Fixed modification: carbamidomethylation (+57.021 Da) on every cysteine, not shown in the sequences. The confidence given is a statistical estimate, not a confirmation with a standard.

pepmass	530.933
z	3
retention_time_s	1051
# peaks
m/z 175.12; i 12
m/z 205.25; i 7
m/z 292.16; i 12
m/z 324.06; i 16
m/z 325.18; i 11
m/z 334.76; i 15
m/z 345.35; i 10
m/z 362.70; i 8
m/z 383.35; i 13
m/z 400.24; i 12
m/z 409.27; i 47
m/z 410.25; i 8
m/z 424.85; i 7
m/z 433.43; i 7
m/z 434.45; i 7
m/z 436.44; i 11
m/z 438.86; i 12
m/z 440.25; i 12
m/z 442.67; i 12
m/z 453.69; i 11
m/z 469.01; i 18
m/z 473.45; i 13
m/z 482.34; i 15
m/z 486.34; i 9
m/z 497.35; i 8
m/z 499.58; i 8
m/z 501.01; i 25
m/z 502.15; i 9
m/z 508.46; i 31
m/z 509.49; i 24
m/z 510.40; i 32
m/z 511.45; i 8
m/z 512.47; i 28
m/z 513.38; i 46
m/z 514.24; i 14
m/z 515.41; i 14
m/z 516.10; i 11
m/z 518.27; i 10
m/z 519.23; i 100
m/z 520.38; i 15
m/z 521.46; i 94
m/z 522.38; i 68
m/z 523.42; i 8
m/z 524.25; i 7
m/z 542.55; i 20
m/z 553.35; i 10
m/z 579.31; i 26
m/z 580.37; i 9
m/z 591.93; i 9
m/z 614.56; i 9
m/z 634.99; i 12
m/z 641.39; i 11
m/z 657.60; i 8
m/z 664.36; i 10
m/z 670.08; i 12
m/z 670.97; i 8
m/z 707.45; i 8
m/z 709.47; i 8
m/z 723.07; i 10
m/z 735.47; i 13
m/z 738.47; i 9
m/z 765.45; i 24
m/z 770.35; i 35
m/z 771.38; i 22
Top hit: NHAGFEDLQAVPHR, confident, 99%
Elemental formula: C69H103N23O21
Bonds covered: 6 of 13
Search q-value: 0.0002
Source protein: Oxidoreductase (Tb11.01.5760, Q382C0)
Taxon: Trypanosoma brucei
Measured neutral mass: 1589.777 Da
Interpreted peaks: 175.12 = y1 | 205.25 = y3^2 | 409.27 = y3 | 410.25 = y3+i | 442.67 = b8^2 | 508.46 = y4 | 542.55 = b10^2 | 579.31 = y5 | 580.37 = y5+i | 591.93 = b11^2 | 634.99 = y11^2 | 707.45 = y6

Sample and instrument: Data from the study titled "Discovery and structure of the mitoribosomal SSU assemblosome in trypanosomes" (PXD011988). Sample organism: Trypanosoma brucei brucei TREU927. Conditions of this sample: strain: TREU927; material: affinity-purified mitoribosomal small subunit assembly intermediate. Digestion enzyme: trypsin. For these measurements the instrument was LTQ Orbitrap Elite. MS2 resolution: low (0.5 m/z tolerance).